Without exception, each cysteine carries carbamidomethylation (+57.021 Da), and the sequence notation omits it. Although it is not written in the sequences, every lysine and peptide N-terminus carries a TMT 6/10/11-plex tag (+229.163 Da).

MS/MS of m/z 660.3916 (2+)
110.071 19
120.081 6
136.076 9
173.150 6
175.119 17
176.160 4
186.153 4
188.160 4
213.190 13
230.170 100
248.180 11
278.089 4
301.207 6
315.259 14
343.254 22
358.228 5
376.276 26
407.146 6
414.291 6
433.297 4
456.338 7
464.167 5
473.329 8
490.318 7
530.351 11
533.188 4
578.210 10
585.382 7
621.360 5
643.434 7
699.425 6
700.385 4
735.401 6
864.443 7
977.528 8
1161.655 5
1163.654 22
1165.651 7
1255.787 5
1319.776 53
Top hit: LLENMNK (very high, 99%)
Modified residues: only the fixed ones
Elemental formula: C52[13C]8H104N12[15N]2O16S
Monoisotopic mass: 1318.7685 Da
Error: +0.1 ppm
Matched intensity: 55%
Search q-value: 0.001
Protein's organism: Homo sapiens
Observed mass: 1318.769 Da
Matched peaks: whole tag 230.170 | a1 315.259 | b1 343.254 | y1 376.276 | b2 456.338 | y2 490.318 | b3 585.382 | y3 621.360 | b4 699.425 | y4 735.401 | y5 864.443 | y6 977.528 | precursor 1319.776

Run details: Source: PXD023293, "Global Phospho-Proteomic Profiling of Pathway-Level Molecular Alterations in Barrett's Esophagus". Sample source (organism): Homo sapiens. Recorded for this sample: material: esophageal biopsy; multiplexed: Barrett's esophagus, paired adjacent normal and non-Barrett's control biopsies. Proteolytic enzyme: trypsin. The measurements were made on Q Exactive HF-X. Multiply charged fragments may be listed at their singly charged m/z, since the data were charge-deconvoluted.